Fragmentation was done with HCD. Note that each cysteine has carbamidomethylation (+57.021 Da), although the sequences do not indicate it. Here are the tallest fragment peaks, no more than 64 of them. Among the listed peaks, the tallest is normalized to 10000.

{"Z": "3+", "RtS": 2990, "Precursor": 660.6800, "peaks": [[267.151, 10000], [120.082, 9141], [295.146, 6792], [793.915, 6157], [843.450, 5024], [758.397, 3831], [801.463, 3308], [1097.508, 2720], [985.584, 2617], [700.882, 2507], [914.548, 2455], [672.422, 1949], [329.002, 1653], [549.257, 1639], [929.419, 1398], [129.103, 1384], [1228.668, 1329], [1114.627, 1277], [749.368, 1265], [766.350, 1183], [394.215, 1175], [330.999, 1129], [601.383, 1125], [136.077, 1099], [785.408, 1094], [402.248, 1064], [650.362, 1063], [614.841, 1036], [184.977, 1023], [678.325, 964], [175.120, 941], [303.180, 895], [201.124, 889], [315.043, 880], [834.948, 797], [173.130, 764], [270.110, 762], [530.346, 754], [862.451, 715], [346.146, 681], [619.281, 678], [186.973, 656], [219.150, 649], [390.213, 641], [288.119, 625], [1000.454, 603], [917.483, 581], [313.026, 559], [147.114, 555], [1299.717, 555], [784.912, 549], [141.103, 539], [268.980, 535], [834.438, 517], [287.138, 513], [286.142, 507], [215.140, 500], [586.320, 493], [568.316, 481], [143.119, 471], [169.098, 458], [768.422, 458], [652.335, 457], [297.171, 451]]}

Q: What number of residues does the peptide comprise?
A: It contains 18 residues.

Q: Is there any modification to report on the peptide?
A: Modifications to report: none.

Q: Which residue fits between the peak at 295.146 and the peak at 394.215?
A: The step is 99.069; valine (V) has residue mass 99.068 and matches it.

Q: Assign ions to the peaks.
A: 267.151 a2 | 120.082 Imm-F | 295.146 b2 | 793.915 y15 2+ | 843.450 y16 2+ | 758.397 y14 2+ | 801.463 y7 | 985.584 y9 | 700.882 y13 2+ | 914.548 y8 | 672.422 y6 | 1228.668 y11 | 1114.627 y10 | 394.215 b3 | 601.383 y5 | 785.408 y15-NH3 2+ | 402.248 y3 | 650.362 y12 2+ | 614.841 y11 2+ | 270.110 int ADT-H2O | 530.346 y4 | 288.119 int ADT | 1299.717 y12 | 784.912 y15-H2O 2+ | 834.438 y16-H2O 2+ | 287.138 int TAN | 286.142 int VAD

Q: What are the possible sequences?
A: {"FFVADTANEALEAAKRLN": "very high"}

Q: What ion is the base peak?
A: The ion at m/z 267.151 is a2, corresponding to the first 2 residues (FF), charge 1+, minus CO.

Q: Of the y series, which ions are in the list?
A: y3, y4, y5, y6, y7, y8, y9, y10, y11, y12, y13, y14, y15 and y16.